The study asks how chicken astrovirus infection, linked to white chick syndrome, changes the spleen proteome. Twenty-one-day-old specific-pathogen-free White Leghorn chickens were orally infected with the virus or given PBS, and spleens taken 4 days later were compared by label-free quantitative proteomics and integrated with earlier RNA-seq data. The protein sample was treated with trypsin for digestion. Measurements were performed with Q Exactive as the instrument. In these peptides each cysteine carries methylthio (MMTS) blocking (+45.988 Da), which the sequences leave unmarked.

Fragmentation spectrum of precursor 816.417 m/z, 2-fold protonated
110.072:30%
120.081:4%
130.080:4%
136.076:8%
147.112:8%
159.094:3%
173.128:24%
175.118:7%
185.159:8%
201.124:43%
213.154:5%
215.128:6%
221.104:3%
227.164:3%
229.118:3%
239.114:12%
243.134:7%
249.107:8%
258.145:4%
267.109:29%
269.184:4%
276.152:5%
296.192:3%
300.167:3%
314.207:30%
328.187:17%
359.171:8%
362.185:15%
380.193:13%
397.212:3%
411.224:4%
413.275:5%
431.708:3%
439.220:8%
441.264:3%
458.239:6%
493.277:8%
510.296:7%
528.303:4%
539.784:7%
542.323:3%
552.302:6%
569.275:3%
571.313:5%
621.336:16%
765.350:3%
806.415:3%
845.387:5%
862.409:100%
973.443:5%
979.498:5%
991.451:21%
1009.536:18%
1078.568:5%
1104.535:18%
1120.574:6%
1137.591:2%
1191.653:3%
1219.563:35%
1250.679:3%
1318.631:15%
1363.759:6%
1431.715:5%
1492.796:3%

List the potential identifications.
{"SILVDLEPGTMDSVR": "99%"}

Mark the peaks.
173.128 a2 | 175.118 y1 | 201.124 b2 | 229.118 int(DL) | 243.134 int(LE) | 314.207 b3 | 328.187 int(LVD) | 397.212 int(LEPG) | 413.275 b4 | 431.708 y8^2 | 458.239 y4-H2O | 510.296 b5-H2O | 528.303 b5 | 765.350 y7 | 845.387 y8-NH3 | 862.409 y8 | 973.443 y9-H2O | 991.451 y9 | 1104.535 y10 | 1219.563 y11 | 1318.631 y12 | 1431.715 y13

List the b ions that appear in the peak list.
b2, b3, b4 and b5.

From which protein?
Tubulin beta-6 chain (P09207), residues 63 to 77 (other genes whose proteins hold it: 1).

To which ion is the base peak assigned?
Peak at m/z 862.409, assigned y8: the last 8 residues (PGTMDSVR), charge 1+.